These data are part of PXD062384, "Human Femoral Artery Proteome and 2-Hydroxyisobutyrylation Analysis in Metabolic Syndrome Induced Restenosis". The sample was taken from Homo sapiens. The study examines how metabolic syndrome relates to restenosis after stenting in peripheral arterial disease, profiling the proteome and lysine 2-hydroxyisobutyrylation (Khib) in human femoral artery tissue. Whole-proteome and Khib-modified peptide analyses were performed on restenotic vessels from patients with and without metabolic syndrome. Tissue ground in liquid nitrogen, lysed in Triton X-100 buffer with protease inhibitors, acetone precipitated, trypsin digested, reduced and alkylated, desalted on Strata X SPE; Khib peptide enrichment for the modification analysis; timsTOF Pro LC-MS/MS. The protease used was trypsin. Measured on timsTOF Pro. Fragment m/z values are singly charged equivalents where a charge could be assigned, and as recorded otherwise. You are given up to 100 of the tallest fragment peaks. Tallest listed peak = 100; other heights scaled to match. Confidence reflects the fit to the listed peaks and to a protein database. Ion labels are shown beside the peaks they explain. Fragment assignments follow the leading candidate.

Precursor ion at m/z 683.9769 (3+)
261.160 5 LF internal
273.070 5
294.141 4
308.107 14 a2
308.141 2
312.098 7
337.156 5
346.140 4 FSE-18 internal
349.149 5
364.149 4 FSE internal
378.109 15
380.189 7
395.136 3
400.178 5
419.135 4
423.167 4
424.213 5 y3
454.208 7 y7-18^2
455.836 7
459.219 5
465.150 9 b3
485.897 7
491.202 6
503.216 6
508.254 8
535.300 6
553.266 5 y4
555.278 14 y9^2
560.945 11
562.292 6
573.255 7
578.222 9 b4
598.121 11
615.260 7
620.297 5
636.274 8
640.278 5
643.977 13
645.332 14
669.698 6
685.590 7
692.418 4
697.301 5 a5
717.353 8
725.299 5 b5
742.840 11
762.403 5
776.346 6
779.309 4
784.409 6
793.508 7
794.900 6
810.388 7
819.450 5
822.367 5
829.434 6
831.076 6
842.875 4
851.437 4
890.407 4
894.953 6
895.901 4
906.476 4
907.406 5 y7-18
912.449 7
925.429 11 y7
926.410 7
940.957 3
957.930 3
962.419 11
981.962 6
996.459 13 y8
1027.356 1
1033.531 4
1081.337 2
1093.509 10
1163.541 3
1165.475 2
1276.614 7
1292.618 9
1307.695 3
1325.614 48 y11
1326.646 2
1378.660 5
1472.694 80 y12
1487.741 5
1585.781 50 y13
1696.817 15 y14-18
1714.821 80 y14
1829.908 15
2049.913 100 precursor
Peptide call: C[+119.0041]LELFSELAEDKENYK
Match probability: 0.85
Other candidates: other 0.15
Formula: C88H136N20O32S2
Intensity explained: 53%
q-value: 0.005
Protein: Heat shock protein HSP 90-beta (HSP90AB1, P08238)
Residues: 412-427
Organism: Homo sapiens
Neutral mass: 2048.909 Da
Order not shown by the fragments: C1-L2, S6-E7, E10-K12, N14-K16